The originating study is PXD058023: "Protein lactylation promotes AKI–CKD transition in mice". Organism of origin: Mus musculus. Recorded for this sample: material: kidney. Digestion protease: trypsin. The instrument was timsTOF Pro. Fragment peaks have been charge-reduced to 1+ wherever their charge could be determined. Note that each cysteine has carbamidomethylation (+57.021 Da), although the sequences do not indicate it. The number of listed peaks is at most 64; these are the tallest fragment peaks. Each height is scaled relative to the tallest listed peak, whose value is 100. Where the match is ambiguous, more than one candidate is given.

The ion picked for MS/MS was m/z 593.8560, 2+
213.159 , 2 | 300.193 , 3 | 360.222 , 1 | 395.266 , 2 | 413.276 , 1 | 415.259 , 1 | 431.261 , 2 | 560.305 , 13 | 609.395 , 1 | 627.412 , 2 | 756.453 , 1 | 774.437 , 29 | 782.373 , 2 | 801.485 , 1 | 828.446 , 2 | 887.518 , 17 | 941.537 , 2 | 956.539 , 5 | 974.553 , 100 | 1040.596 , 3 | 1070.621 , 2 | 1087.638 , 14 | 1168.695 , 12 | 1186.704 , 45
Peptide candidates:
* VISLK[hydroxyisobutyryl]EANVK - 90%
PTMs: hydroxyisobutyrylation on K5; Chemical formula: C53H95N13O17; Explained intensity: 94%; Bonds covered: 9 of 9; Measured neutral mass: 1185.697 Da; Order not fixed by the main ion series: none
Explained peaks:
213.159 , 2 (b2) | 300.193 , 3 (b3) | 360.222 , 1 (y3) | 395.266 , 2 (b4-18) | 413.276 , 1 (b4) | 415.259 , 1 (internal-SLK[hydroxyisobutyryl]) | 431.261 , 2 (y4) | 560.305 , 13 (y5) | 609.395 , 1 (b5-18) | 627.412 , 2 (b5) | 756.453 , 1 (b6) | 774.437 , 29 (y6) | 782.373 , 2 (unassigned) | 801.485 , 1 (unassigned) | 828.446 , 2 (unassigned) | 887.518 , 17 (y7) | 941.537 , 2 (b8) | 956.539 , 5 (y8-18) | 974.553 , 100 (y8) | 1040.596 , 3 (b9) | 1070.621 , 2 (y9-17) | 1087.638 , 14 (y9) | 1168.695 , 12 (unassigned) | 1186.704 , 45 (precursor)